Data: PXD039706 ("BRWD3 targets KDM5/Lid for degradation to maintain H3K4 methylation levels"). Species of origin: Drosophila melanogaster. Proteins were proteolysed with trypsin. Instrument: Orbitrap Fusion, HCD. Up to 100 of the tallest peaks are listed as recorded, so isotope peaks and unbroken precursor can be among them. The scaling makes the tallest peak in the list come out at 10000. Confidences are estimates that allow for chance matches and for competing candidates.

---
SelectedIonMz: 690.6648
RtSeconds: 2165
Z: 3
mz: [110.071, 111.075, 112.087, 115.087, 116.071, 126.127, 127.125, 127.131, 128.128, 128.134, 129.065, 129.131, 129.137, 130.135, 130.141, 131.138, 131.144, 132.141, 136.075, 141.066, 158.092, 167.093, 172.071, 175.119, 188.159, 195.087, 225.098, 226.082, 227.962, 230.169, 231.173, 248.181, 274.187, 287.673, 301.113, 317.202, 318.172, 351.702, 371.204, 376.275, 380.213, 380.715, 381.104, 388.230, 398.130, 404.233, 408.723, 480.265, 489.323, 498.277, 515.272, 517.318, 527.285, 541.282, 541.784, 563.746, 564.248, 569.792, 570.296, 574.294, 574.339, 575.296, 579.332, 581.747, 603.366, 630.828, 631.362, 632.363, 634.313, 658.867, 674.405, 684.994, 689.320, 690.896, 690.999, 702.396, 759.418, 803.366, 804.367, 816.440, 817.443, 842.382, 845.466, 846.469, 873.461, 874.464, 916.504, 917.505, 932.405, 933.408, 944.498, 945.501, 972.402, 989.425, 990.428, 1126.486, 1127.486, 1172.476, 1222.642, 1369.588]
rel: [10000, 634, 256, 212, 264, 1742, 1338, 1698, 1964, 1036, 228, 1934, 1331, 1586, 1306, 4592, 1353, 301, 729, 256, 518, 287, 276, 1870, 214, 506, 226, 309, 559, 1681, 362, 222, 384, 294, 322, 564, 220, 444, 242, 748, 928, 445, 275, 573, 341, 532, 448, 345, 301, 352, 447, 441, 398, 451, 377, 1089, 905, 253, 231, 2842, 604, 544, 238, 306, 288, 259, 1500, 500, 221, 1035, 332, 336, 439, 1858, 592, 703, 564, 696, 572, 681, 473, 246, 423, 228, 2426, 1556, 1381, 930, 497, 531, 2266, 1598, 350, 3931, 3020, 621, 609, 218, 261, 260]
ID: (tmt)-SSLGGAGGGAHGENDGENVR
How sure: confident, 99%
Modifications: a TMT 6/10/11-plex tag on the N-terminus; Precursor mass error: +0.0 ppm; Intensity explained: 84%; Backbone bonds with an ion: 17 of 19; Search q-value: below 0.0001; From protein: 1-phosphatidylinositol 4,5-bisphosphate phosphodiesterase gamma (sl, Q9VXH3); Species: Drosophila melanogaster; Order not shown by the fragments: N14-D15, G16-E17
Annotation: 110.071 Imm-H, 111.075 Imm-H isotope, 112.087 Imm-R-NH3, 126.127 reporter, 127.125 reporter, 127.131 reporter, 128.128 reporter, 128.134 reporter, 129.065 internal-GA, 129.131 reporter, 129.137 reporter, 130.135 reporter, 130.141 reporter, 131.138 reporter, 131.144 reporter, 132.141 reporter isotope, 158.092 y1-NH3+, 167.093 internal-HG-CO, 172.071 internal-GGG, 175.119 y1+, 195.087 internal-HG, 230.169 cleaved tag, 231.173 cleaved tag isotope, 274.187 y2+, 301.113 internal-GEN, 317.202 b1+, 371.204 y3-NH3+, 388.230 y3+, 404.233 b2+, 489.323 a3+, 517.318 b3+, 541.282 b11++, 541.784 b11++ isotope, 563.746 y10++, 564.248 y10++ isotope, 569.792 b12++, 570.296 b12++ isotope, 574.294 y5+, 574.339 b4+, 575.296 y5+ isotope, 603.366 a5+, 631.362 b5+, 632.363 b5+ isotope, 634.313 b13++, 674.405 a6+, 684.994 p-NH3+++, 702.396 b6+, 759.418 b7+, 803.366 y7+, 804.367 y7+ isotope, 816.440 b8+, 817.443 b8+ isotope, 845.466 a9+, 846.469 a9+ isotope, 873.461 b9+, 874.464 b9+ isotope, 916.504 a10+, 917.505 a10+ isotope, 932.405 y8+, 933.408 y8+ isotope, 944.498 b10+, 945.501 b10+ isotope, 972.402 y9-NH3+, 989.425 y9+, 990.428 y9+ isotope, 1126.486 y10+, 1127.486 y10+ isotope